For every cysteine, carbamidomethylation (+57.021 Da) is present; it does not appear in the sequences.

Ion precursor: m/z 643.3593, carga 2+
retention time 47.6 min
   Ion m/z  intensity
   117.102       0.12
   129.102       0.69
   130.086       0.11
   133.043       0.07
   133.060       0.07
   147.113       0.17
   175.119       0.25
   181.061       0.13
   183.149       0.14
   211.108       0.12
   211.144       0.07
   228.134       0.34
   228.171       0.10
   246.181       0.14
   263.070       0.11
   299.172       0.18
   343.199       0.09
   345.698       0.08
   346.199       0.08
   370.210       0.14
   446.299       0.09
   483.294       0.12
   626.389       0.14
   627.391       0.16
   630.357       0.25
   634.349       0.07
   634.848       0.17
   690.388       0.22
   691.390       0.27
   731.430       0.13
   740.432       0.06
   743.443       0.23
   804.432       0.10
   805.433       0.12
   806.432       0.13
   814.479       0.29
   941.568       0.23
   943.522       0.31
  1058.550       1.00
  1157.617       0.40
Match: KVDEAINIIDR
Estimated confidence: 0.99
Modified residues: none; Calculated mass: 1284.7038 Da; Share of listed intensity explained: 42%; Protein's organism: Pisum sativum; Residues the ladder does not order: N7-D10
Peak identities: y(1) 175.12; y(5) 630.36; y(6) 743.44; y(7) 814.48; y(8) 943.52; y(9) 1058.55; y(10) 1157.62; b(2) 228.17; b(3) 343.20; b(2)-NH3 211.14; parent-H2O(2+) 634.35; parent-NH3(2+) 634.85
Probable second peptide in the scan: VQAAIM[+15.9949]DCSQNPM[+15.9949]SIVK, charge 3, m/z 641.97; its peaks: y(1) 147.11; b(2) 228.13; y(2) 246.18; b(3) 299.17; b(4) 370.21; y(4) 446.30; b(5) 483.29; y(6) 690.39; y(7) 804.43

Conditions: Derived from Lathyrus oleraceus. Sample conditions: material: chloroplast membrane fraction; extract: sucrose gradient membrane fraction, in-gel tryptic digest. The enzyme used for digestion was trypsin. Measured on Orbitrap Eclipse.